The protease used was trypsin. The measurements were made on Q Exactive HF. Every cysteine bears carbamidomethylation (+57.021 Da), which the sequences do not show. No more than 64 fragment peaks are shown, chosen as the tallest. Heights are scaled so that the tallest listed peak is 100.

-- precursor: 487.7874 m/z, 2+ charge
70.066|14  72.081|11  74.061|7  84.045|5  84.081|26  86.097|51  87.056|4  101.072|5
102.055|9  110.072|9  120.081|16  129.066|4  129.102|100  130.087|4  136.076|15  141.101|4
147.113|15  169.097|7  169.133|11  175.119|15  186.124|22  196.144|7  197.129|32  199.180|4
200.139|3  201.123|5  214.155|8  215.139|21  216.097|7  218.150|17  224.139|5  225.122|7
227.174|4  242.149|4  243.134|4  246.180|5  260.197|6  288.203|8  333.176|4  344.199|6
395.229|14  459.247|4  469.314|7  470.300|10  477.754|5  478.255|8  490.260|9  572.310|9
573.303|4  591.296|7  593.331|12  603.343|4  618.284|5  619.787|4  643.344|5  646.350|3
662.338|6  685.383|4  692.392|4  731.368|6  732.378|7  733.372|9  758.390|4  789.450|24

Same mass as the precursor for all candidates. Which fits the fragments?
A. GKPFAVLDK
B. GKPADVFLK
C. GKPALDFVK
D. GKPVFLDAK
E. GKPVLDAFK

Answer: D
Ion types: b and y; matched: 5 for A, 6 for B, 6 for C, 8 for D and 6 for E.

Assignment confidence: 99%
Peak labels: 147.113 y1 | 218.150 y2 | 333.176 y3 | 593.331 y5 | 692.392 y6 | 789.450 y7 | 395.229 y7++ | 186.124 b2 | 129.102 y1-H2O | 130.087 y1-NH3 | 200.139 y2-H2O | 201.123 y2-NH3 | 169.097 b2-NH3 | 344.199 int PVF | 572.310 int PVFLD | 643.344 int PVFLDA | 70.066 immonium P | 72.081 immonium V | 84.081 immonium K-NH3 | 86.097 immonium L/I | 120.081 immonium F